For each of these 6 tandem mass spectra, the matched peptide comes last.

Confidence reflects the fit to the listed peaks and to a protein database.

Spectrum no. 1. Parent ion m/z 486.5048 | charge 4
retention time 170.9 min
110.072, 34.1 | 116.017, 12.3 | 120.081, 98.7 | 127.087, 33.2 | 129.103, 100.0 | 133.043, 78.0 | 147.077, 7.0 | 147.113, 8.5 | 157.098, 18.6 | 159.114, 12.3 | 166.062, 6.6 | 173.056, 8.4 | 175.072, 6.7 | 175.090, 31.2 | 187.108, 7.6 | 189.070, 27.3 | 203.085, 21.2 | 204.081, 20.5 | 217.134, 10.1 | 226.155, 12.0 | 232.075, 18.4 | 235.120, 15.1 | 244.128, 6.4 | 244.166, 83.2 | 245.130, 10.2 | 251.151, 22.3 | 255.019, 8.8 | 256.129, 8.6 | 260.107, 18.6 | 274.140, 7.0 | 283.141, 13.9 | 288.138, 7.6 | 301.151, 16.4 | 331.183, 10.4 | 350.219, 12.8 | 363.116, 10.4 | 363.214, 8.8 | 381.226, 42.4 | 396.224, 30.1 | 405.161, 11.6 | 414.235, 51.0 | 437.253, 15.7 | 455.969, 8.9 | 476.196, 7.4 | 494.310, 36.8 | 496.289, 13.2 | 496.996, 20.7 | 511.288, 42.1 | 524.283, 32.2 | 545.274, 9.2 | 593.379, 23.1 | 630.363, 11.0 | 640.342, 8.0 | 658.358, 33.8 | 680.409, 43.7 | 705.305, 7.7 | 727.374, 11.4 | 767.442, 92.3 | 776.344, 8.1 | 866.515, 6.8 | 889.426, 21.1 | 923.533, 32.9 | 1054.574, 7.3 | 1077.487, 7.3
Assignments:
110.072 Imm-H
120.081 Imm-F
129.103 y1-H2O
133.043 Imm-C(cam)
147.077 int. SS-CO
147.113 y1
157.098 int. GV
159.114 int. VS-CO
173.056 b2
175.072 int. SS
175.090 int. AM-CO
187.108 int. VS
189.070 int. MG
203.085 int. AM
204.081 int. C(cam)A-CO
217.134 int. PF-CO
226.155 y2-H2O
232.075 int. C(cam)A
235.120 int. HP
244.128 int. GVS
244.166 y2
245.130 int. PF
251.151 int. IH
256.129 int. VSS-H2O
260.107 int. AMG
274.140 int. VSS
283.141 b3-H2O
288.138 int. MGV
301.151 b3
350.219 int. VIH
363.116 int. C(cam)AM
363.214 y3-H2O
381.226 y3
396.224 b4-H2O
405.161 int. PFC(cam)
414.235 b4
437.253 int. SVIH
476.196 int. PFC(cam)A
494.310 y4
511.288 b5
593.379 y5
630.363 a6
640.342 b6-H2O
658.358 b6
680.409 y6
767.442 y7
866.515 y8
889.426 b8
923.533 y9
1054.574 y10
1077.487 b10
Proposed sequence: DGKLPFC(cam)AMGVSSVIHPK
Reliability: 0.99
Chemical formula: C86H139N23O24S2; Mass error: +4.9 ppm; Source protein: Oxygen-dependent coproporphyrinogen-III oxidase, mitochondrial (CPOX, P36551)

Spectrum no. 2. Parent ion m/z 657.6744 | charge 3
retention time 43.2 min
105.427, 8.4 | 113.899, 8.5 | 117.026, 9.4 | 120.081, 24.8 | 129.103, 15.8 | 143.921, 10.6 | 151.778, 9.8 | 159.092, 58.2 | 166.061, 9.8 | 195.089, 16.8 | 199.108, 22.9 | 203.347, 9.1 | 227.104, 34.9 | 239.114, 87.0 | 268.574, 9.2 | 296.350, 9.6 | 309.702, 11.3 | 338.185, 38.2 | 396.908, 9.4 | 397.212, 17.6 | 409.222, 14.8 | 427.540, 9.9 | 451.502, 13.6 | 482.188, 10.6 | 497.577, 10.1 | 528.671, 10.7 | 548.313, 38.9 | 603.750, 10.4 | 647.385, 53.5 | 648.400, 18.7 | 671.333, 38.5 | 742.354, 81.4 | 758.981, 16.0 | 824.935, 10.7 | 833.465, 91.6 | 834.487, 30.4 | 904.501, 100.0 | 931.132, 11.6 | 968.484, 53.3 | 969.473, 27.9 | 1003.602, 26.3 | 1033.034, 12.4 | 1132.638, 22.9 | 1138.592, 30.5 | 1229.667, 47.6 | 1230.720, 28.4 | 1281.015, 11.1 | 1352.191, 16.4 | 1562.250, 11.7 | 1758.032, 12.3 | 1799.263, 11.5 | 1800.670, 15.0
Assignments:
120.081 Imm-F
129.103 y1-H2O
159.092 Imm-W
199.108 int. PE-CO
227.104 int. PE
239.114 b2
338.185 b3
397.212 int. APEV
409.222 b4
548.313 y5
647.385 y6
742.354 b7
833.465 y7
904.501 y8
1229.667 y11
Proposed sequence: THVADFAPEVAWVTRSGK
Reliability: 0.90
Chemical formula: C89H135N25O26; Mass error: +0.2 ppm; Source protein: Bifunctional glutamate/proline--tRNA ligase (EPRS1, P07814)

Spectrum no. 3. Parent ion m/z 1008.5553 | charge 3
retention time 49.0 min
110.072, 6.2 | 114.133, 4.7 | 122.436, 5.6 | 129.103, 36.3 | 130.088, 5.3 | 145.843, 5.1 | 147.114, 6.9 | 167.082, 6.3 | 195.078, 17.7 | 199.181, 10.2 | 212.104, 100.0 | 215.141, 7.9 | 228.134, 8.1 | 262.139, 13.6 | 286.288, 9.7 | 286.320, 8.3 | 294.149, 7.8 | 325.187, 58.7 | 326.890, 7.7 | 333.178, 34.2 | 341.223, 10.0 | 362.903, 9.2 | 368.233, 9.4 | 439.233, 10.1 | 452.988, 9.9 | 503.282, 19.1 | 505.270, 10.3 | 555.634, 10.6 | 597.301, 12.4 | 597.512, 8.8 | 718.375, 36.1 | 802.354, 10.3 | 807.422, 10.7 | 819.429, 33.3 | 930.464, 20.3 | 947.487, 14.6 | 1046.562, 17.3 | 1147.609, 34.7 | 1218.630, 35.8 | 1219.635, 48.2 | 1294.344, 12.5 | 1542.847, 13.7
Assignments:
129.103 y1-H2O
130.088 y1-NH3
147.114 y1
262.139 y2
325.187 int. INP
333.178 y3
341.223 int. LIN
439.233 int. INPN
503.282 y5
505.270 b9-H2O²⁺
718.375 y7
819.429 y8
930.464 y9-NH3
947.487 y9
1046.562 y10
1147.609 y11
1218.630 y12
1219.635 y12 M+1
1542.847 y15
Proposed sequence: ALKEENIQTLLINPNIATVQTSQGLADK as its M+1 isotope
Reliability: 0.85
Chemical formula: C131H224N36O45; Source protein: Multifunctional protein CAD (CAD, P27708)

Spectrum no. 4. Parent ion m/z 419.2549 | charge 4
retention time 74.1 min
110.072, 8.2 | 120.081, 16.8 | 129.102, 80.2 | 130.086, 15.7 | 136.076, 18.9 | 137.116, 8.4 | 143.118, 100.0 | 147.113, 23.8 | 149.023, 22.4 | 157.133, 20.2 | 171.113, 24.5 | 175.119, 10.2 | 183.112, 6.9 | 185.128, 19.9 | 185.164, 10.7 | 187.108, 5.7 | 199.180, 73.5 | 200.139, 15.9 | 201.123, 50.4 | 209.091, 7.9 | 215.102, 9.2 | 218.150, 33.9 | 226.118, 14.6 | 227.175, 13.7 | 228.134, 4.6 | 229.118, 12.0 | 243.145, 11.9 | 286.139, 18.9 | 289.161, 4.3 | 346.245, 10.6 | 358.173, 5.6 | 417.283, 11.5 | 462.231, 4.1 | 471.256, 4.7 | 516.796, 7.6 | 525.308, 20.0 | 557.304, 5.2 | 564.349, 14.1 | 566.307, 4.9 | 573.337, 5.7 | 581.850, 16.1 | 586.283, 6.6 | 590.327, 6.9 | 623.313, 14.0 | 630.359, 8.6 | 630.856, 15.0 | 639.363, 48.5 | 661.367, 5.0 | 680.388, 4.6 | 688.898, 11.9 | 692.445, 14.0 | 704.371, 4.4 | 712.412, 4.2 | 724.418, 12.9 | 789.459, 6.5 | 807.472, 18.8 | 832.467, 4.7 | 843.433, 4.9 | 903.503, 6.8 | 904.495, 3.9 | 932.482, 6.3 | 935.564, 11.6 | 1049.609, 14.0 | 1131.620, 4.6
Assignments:
120.081 Imm-F
129.102 y1-H2O
130.086 y1-NH3
143.118 int. AV-CO
147.113 y1
157.133 int. IA-CO
171.113 int. AV
185.128 int. IA
187.108 int. VD-CO
199.180 a2
200.139 y2-H2O
201.123 y2-NH3
215.102 int. VD
218.150 y2
227.175 b2
228.134 int. IN
229.118 int. DI
243.145 int. NK
286.139 int. AVD
346.245 y3
358.173 int. NKD
417.283 y4
462.231 int. DKFA
471.256 int. DINK
516.796 y9-NH3²⁺
525.308 y9²⁺
564.349 y5
573.337 y10-NH3²⁺
581.850 y10²⁺
630.359 y11-H2O²⁺
630.856 y11-NH3²⁺
639.363 y11²⁺
680.388 y12-NH3²⁺
688.898 y12²⁺
692.445 y6
724.418 y13²⁺
789.459 y7-H2O
807.472 y7
935.564 y8
1049.609 y9
Proposed sequence: IIAVDINKDKFAKAK
Reliability: 0.99
Chemical formula: C77H132N20O21; Mass error: +1.7 ppm

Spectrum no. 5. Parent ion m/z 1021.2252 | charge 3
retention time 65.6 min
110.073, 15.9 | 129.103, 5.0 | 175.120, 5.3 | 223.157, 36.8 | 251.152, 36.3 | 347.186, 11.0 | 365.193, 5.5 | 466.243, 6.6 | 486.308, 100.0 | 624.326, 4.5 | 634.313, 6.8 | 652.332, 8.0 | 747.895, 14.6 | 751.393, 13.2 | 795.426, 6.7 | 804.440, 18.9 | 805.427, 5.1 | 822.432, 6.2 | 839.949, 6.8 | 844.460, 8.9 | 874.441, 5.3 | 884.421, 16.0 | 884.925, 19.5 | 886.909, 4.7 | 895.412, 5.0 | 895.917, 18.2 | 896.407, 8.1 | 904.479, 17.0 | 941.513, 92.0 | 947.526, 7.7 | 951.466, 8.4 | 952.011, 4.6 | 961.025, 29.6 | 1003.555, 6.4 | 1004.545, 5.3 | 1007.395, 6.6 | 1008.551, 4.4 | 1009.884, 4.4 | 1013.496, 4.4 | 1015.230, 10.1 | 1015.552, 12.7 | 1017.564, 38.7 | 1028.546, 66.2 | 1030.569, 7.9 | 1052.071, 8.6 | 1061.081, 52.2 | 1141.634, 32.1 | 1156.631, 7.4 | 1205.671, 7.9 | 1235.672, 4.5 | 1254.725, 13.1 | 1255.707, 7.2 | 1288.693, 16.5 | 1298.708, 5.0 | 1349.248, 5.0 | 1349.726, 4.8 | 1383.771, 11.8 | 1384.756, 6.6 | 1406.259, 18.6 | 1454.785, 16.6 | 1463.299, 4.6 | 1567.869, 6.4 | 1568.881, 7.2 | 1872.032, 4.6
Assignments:
110.073 Imm-H
175.120 y1
223.157 a2
251.152 b2
347.186 b3-H2O
365.193 b3
466.243 b4
486.308 y4
624.326 a5
634.313 b5-H2O
652.332 b5
747.895 b13²⁺
751.393 b6
795.426 b14-H2O²⁺
804.440 b14²⁺
822.432 b7
839.949 b15²⁺
844.460 y8
904.479 b16²⁺
941.513 y9
951.466 b8
952.011 b17-H2O²⁺
961.025 b17²⁺
1008.551 b18-H2O²⁺
1015.230 precursor-H2O³⁺
1015.552 precursor-NH3³⁺
1017.564 b18²⁺
1028.546 y10
1052.071 b19-H2O²⁺
1061.081 b19²⁺
1141.634 y11
1205.671 y23²⁺
1254.725 y12
1288.693 b24²⁺
1298.708 y24²⁺
1349.248 y25²⁺
1383.771 y13
1384.756 b26-H2O²⁺
1406.259 y26²⁺
1454.785 y14
1567.869 y15
1568.881 y15 M+1
Proposed sequence: HINTWVAEKTEGKIAELLSPGSVDPLTR
Reliability: 0.99
Chemical formula: C136H221N37O43; Mass error: +9.6 ppm; Source protein: Serpin B6 (SERPINB6, P35237)

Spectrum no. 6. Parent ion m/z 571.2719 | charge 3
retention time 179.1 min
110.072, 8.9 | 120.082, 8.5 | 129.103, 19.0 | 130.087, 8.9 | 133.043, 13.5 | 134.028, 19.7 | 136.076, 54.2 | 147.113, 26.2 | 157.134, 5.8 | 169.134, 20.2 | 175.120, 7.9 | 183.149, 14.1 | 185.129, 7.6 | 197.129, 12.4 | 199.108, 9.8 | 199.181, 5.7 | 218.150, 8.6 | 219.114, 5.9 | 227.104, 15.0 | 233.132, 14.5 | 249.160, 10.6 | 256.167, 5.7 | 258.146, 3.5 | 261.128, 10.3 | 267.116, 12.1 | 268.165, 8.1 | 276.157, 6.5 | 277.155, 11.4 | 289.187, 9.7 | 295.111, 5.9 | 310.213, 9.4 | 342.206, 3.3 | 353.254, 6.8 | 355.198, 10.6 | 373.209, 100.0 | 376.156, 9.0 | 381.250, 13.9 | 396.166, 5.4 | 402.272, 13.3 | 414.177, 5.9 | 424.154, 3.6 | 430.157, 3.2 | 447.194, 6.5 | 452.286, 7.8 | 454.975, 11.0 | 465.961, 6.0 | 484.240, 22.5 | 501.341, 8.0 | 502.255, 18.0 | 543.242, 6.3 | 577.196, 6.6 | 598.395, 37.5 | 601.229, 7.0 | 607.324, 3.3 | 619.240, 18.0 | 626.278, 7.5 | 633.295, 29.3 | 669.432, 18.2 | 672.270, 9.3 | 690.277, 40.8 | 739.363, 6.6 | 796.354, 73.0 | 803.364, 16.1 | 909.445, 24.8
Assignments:
129.103 y1-H2O
130.087 y1-NH3
136.076 Imm-Y
147.113 y1
157.134 int. AL-CO
185.129 int. AL
197.129 b2-CH4SO
199.108 int. EP-CO
227.104 int. EP
233.132 a2
249.160 int. IY-CO
258.146 y2-H2O
261.128 b2
267.116 int. YM-CO
276.157 y2
277.155 int. IY
295.111 int. YM
355.198 y3-H2O
373.209 y3
376.156 b3
424.154 int. YME
447.194 b4
484.240 y4-H2O
502.255 y4
601.229 b6-H2O
619.240 b6
626.278 b7-CH4SO
633.295 y5
672.270 b7-H2O
690.277 b7
739.363 b8-CH4SO
796.354 y6
803.364 b8
909.445 y7
Proposed sequence: M(ox)IDAGDALIYMEPEK
Reliability: 0.99
Chemical formula: C74H118N16O26S2; Mass error: +5.5 ppm; Source protein: Leucine--tRNA ligase, cytoplasmic (LARS1, Q9P2J5)

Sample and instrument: The sample material stems from Homo sapiens. Proteins were proteolysed with trypsin. Acquired with HCD fragmentation.